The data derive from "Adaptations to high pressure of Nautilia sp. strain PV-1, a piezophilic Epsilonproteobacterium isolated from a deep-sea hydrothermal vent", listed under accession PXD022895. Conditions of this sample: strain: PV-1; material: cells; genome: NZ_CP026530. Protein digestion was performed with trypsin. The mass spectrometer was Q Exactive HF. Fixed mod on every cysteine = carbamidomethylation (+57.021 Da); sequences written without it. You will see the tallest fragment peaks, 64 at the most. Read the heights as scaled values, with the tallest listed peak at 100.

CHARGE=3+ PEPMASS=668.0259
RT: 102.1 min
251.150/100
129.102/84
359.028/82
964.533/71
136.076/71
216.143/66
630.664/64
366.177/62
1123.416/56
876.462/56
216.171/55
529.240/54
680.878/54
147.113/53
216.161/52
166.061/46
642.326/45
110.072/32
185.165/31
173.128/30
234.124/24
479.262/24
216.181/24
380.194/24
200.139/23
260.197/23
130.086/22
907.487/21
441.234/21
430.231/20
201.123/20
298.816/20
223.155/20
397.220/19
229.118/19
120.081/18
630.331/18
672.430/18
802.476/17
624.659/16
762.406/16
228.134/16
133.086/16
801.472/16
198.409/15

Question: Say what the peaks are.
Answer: 147.113 (y1 +K), 260.197 (y2 +L), 672.430 (y6), 801.472 (y7 +E), 964.533 (y8 +Y), 680.878 (y12^2+), 762.406 (y13^2+ +Y), 876.462 (y15^2+ +DL), 630.331 (y16^3+ +H), 251.150 (b2 +IH), 366.177 (b3 +D), 479.262 (b4 +L), 642.326 (b5 +Y), 129.102 (y1-H2O), 130.086 (y1-NH3), 223.155 (a2), 201.123 (int DL-CO), 229.118 (int DL), 397.220 (int PGNK), 529.240 (int HDLY), 110.072 (imm H), 136.076 (imm Y)

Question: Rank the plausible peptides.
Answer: IHDLYPGNKYEGEILLK (confidence 0.99)